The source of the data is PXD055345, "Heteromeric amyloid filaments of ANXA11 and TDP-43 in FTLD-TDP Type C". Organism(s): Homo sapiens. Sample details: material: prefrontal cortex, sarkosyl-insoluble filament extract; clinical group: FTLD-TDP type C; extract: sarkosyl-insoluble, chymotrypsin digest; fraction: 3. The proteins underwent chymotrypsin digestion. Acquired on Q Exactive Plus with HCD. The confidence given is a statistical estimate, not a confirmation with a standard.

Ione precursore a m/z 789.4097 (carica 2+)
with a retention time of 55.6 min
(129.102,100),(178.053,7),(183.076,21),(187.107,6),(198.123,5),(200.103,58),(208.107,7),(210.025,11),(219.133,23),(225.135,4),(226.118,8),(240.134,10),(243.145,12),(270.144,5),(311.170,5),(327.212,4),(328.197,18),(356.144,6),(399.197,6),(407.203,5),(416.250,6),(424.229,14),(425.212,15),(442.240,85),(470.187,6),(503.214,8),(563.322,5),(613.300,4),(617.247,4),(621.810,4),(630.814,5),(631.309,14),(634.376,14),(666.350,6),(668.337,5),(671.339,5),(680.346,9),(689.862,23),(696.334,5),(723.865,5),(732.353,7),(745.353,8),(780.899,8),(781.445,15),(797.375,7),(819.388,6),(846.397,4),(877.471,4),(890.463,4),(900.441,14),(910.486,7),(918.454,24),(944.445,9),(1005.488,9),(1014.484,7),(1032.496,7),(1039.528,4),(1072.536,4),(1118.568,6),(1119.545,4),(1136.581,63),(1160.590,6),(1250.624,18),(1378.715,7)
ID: AQKNPEEFKTSVSL - high
Modified residues: none
Calculated mass: 1576.8097 Da
Precursor mass error: -3.1 ppm
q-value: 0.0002
Taxon: Homo sapiens
Measured neutral mass: 1576.805 Da
Fragment assignments: 183.076 b2-17, 187.107 int. SV, 200.103 b2, 219.133 y2, 243.145 int. KN, 311.170 b3-17, 328.197 b3, 356.144 int. PEE, 416.250 int. KTSV, 424.229 b4-18, 425.212 b4-17, 442.240 b4, 470.187 int. NPEE, 503.214 int. PEEF, 621.810 b11-18(2+), 630.814 b11(2+), 631.309 int. PEEFK, 634.376 y6, 668.337 b6, 671.339 b12-18(2+), 680.346 b12(2+), 689.862 y12(2+), 723.865 b13(2+), 732.353 int. PEEFKT, 780.899 parent-17(2+), 781.445 y7, 797.375 b7, 910.486 y8, 944.445 b8, 1039.528 y9, 1072.536 b9, 1118.568 y10-18, 1119.545 y10-17, 1136.581 y10, 1250.624 y11, 1378.715 y12